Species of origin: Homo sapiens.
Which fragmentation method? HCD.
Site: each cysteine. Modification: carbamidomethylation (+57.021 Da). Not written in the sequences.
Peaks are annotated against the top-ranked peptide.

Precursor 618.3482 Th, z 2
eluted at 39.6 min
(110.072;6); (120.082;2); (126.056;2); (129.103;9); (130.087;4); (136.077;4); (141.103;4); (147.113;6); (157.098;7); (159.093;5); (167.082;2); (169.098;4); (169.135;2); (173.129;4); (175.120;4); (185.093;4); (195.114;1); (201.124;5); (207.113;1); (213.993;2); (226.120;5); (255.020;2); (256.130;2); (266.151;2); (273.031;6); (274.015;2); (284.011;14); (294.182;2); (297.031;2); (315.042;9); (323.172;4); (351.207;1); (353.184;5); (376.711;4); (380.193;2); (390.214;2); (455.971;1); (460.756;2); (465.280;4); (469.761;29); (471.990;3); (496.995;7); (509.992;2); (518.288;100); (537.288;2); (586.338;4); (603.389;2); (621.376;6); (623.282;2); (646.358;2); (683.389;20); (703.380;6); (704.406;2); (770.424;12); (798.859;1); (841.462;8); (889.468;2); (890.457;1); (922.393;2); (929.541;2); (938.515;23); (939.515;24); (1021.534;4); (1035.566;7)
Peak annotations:
* 147.113 = y1
* 390.214 = y3
* 586.338 = y5
* 683.389 = y6
* 770.424 = y7
* 841.462 = y8
* 938.515 = y9
* 469.761 = y9++
* 1035.566 = y10
* 518.288 = y10++
* 201.124 = b2
* 129.103 = y1-H2O
* 130.087 = y1-NH3
* 376.711 = y7-H2O++
* 460.756 = y9-H2O++
* 173.129 = a2
* 141.103 = int PA-CO
* 157.098 = int VG
* 167.082 = int SP-H2O
* 169.098 = int PA
* 185.093 = int SP
* 195.114 = int PP
* 256.130 = int PAS
* 266.151 = int PPA
* 294.182 = int PPV
* 351.207 = int PPVG
* 353.184 = int SPPA
* 537.288 = int PPVGW
* 159.093 = imm(W)
* 939.515 = y9 isotope
Peptide matches:
#1 ISPPASPPVGWK - confident, 99%
Modifications: none | Chemical formula: C59H90N14O15 | Monoisotopic mass: 1234.6710 Da | Matched intensity: 73% | Bonds covered: 8 of 11 | Precursor neutral mass: 1234.682 Da | Order not fixed by the main ion series: I1-S2, P8-V9, G10-W11